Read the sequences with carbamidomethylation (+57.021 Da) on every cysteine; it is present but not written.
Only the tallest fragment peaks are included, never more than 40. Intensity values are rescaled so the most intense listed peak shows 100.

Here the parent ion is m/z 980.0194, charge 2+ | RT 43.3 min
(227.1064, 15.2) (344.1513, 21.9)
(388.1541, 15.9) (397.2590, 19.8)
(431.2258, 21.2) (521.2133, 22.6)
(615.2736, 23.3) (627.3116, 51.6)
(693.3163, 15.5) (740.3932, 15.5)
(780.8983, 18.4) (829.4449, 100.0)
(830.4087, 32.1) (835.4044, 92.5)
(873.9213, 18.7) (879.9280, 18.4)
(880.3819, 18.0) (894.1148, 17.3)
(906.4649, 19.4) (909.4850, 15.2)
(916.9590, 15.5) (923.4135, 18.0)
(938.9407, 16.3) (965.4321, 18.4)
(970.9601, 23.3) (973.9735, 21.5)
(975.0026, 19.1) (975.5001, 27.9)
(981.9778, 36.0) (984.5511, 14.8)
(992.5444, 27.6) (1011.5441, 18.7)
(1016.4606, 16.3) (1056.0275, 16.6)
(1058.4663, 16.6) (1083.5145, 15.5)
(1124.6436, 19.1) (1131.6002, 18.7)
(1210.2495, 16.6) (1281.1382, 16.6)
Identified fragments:
y8+ 835.4044
y16++ 829.4449
b6+ 627.3116
b10+ 1011.5441
b11+ +I 1124.6436
int(IPGY) 431.2258
Candidate sequences:
1. MGLPEVTLGLIPGYGGTQR - 0.60
2. anything else - 0.40
Neutral mass: 1958.024 Da

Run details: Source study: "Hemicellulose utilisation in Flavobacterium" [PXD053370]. Material from Flavobacterium sp. F52 was analysed. Recorded for this sample: strain: DSM2064 (UW101); material: whole cells; medium: minimal A medium with xyloglucan. The peptides result from digestion with trypsin. The instrument was Orbitrap Fusion.